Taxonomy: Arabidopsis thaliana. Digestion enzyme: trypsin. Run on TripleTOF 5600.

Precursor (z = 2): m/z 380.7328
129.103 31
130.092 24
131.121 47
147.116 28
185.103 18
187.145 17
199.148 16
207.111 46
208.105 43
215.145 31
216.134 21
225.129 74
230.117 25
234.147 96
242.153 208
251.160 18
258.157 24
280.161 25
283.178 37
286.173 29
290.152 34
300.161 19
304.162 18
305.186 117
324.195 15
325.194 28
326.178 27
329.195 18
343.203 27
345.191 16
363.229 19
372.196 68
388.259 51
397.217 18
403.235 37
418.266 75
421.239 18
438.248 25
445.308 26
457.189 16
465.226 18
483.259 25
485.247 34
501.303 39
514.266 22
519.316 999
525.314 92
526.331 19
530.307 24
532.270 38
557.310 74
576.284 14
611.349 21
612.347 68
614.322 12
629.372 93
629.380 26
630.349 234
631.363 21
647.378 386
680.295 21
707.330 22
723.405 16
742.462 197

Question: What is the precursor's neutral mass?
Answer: By the relation M = (m/z − 1.00728) × 2, M is 759.451 Da.

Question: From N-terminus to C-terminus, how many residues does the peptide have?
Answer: A total of 7 residues.

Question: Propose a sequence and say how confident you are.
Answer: IQTLASK, probability 98%

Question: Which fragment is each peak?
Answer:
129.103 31 y1-H2O
130.092 24 none
131.121 47 none
147.116 28 y1
185.103 18 none
187.145 17 none
199.148 16 none
207.111 46 none
208.105 43 none
215.145 31 none
216.134 21 y2-H2O
225.129 74 b2-NH3
230.117 25 int. QT
234.147 96 y2
242.153 208 b2
251.160 18 y5-H2O++
258.157 24 none
280.161 25 none
283.178 37 none
286.173 29 none
290.152 34 none
300.161 19 none
304.162 18 none
305.186 117 y3
324.195 15 y6++
325.194 28 b3-H2O
326.178 27 b3-NH3
329.195 18 none
343.203 27 b3
345.191 16 none
363.229 19 none
372.196 68 none
388.259 51 none
397.217 18 none
403.235 37 none
418.266 75 y4
421.239 18 none
438.248 25 none
445.308 26 none
457.189 16 none
465.226 18 none
483.259 25 none
485.247 34 none
501.303 39 y5-H2O
514.266 22 none
519.316 999 y5
525.314 92 none
526.331 19 none
530.307 24 none
532.270 38 none
557.310 74 none
576.284 14 none
611.349 21 none
612.347 68 none
614.322 12 none
629.372 93 y6-H2O
629.380 26 none
630.349 234 y6-NH3
631.363 21 none
647.378 386 y6
680.295 21 none
707.330 22 none
723.405 16 none
742.462 197 none